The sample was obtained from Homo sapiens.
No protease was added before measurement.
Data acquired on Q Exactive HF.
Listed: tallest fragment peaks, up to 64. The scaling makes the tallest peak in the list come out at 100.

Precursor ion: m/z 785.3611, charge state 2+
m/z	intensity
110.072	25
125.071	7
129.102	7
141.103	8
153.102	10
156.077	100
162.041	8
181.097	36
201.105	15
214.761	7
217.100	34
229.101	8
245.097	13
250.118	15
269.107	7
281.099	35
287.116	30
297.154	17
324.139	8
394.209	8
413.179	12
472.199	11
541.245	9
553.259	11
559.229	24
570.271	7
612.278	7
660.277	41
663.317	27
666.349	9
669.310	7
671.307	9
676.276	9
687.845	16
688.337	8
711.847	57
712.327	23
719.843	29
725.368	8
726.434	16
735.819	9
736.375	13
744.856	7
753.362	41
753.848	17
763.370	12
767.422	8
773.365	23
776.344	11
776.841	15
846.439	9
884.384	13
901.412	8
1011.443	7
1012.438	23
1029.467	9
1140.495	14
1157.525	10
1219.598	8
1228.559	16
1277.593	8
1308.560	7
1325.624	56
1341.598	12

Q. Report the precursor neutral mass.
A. It is 1568.708 Da, since (m/z − 1.00728) × 2 gives that value.

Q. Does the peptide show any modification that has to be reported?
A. Yes - oxidation on M1.

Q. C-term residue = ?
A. Histidine (H).

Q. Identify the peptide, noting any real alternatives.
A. M(ox)PPAQQQITSGQMH
Confidence: 98%

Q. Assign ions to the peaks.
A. 110.072 is imm(H); 156.077 is y1; 181.097 is b2-64; 217.100 is a2; 245.097 is b2; 269.107 is y2-18; 287.116 is y2; 297.154 is internal PAQ; 324.139 is b3-18; 394.209 is internal PPAQ; 413.179 is b4; 472.199 is y4; 541.245 is b5; 559.229 is y5; 570.271 is y10-18^2; 660.277 is y6; 663.317 is y12^2; 669.310 is b6; 711.847 is y13^2; 753.362 is parent-64^2; 773.365 is y7; 776.344 is parent-18^2; 776.841 is parent-17^2; 884.384 is y8-17; 901.412 is y8; 1012.438 is y9-17; 1029.467 is y9; 1140.495 is y10-17; 1157.525 is y10; 1228.559 is y11; 1325.624 is y12